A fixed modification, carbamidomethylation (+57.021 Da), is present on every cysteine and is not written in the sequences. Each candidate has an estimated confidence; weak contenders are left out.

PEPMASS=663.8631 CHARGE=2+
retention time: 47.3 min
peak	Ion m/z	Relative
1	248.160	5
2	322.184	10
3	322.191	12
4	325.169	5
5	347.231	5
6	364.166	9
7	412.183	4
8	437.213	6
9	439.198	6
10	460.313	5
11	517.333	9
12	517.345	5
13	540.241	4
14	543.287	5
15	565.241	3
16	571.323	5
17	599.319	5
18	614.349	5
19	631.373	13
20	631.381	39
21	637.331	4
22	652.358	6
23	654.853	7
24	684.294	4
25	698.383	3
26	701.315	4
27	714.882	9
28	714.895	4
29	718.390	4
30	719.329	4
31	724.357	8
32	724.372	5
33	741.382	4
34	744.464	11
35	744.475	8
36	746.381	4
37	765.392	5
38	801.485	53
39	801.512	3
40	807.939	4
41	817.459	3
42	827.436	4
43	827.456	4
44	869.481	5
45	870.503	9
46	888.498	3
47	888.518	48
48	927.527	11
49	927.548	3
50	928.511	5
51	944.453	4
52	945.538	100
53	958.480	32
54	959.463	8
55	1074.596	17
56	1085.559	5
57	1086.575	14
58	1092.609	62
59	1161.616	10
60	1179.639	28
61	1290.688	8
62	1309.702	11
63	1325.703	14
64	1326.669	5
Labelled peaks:
248.160	y2 +TK
347.231	y3 +V
460.313	y4 +L
517.333	y5 +G
631.381	y6 +N
744.464	y7 +I
801.485	y8 +G
888.518	y9 +S
945.538	y10 +G
1092.609	y11 +F
1179.639	y12 +S
439.198	b4
614.349	y6-NH3
870.503	y9-H2O
927.527	y10-H2O
928.511	y10-NH3
1074.596	y11-H2O
364.166	b3-H2O
565.241	b6-H2O
654.853	parent-H2O^2
Leading candidate: FSFGSGINGLVTK [confident]
Mods: none | Elemental formula: C61H95N15O18 | Theoretical neutral mass: 1325.6980 Da | Mass error: +10.3 ppm | Bond coverage: 11 of 12 | Source protein: Outer membrane lipoprotein carrier protein LolA (D1631_10595, A0A3M7LB71) | Protein's organism: Chryseobacterium nematophagum | Residues the ladder does not order: T12-K13

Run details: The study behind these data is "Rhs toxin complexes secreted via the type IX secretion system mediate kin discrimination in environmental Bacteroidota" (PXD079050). organism=Chryseobacterium nematophagum. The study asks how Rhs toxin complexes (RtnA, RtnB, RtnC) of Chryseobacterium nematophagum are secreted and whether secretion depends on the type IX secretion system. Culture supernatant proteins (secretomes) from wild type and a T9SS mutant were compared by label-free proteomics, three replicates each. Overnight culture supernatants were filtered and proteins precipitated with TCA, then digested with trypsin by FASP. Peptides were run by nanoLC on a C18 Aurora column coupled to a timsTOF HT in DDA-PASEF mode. For digestion, trypsin was used. Analysis was carried out on timsTOF HT.